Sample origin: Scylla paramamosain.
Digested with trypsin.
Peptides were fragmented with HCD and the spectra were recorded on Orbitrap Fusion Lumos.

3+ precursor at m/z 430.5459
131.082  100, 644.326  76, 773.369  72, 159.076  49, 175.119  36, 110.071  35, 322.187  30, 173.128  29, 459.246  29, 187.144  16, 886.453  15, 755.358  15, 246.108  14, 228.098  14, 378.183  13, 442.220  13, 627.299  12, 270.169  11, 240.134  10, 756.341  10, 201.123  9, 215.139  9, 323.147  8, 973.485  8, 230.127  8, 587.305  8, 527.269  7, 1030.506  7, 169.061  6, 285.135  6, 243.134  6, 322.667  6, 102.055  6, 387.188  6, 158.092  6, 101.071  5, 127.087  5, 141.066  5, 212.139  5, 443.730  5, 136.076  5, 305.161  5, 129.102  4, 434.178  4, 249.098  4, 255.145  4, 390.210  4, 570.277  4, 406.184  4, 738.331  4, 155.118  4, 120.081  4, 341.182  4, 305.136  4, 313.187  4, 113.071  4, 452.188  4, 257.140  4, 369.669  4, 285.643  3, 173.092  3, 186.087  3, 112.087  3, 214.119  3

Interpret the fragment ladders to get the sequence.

The precursor has m/z 430.5459 and charge 3+, which gives a neutral mass of 1288.616 Da.

In the y series, reading runs from the C-terminus and begins at water plus a proton (19.018):
y1 175.119: +156.101 = R
y2 322.187: +147.068 = F
y3 459.246: +137.059 = H
y4 587.305: +128.059 = Q
y5 644.326: +57.021 = G
y6 773.369: +129.043 = E
y7 886.453: +113.084 = L/I
y8 973.485: +87.032 = S
y9 1030.506: +57.021 = G
From the last y ion up to MH+: 259.12 = a gap that fits C(+57.02) + V, or K + M, or M + Q (order open)

What the steps support is [gap 259.12]GSLEGQHFR; they leave the rest open. Mass does not tell L from I, so L stands for either.

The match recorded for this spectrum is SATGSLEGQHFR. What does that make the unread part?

259.12: SAT, 259.117 by calculation
The peptide's calculated mass is 1288.616 Da.

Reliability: almost certain
Matched peaks: Q immonium (101.071); E immonium (102.055); H immonium (110.071); R-NH3 immonium (112.087); F immonium (120.081); a2 (131.082); b2-H2O (141.066); y1-NH3 (158.092); b2 (159.076); int. AT (173.092); int. SL-CO (173.128); y1 (175.119); int. GQ (186.087); int. SL (201.123); int. LE-CO (215.139); int. TGS-H2O (228.098); y3^2 (230.127); int. LE (243.134); int. TGS (246.108); int. HF-CO (257.140); int. HF (285.135); y4-NH3^2 (285.643); y2-NH3 (305.161); y2 (322.187); y5^2 (322.667); int. GQH (323.147); y6-H2O^2 (378.183); y6^2 (387.188); y3-NH3 (442.220); y7^2 (443.730); int. EGQH (452.188); y3 (459.246); y4-NH3 (570.277); y4 (587.305); y5-NH3 (627.299); y5 (644.326); y6-H2O (755.358); y6-NH3 (756.341); y6 (773.369); y7 (886.453); y8 (973.485); y9 (1030.506)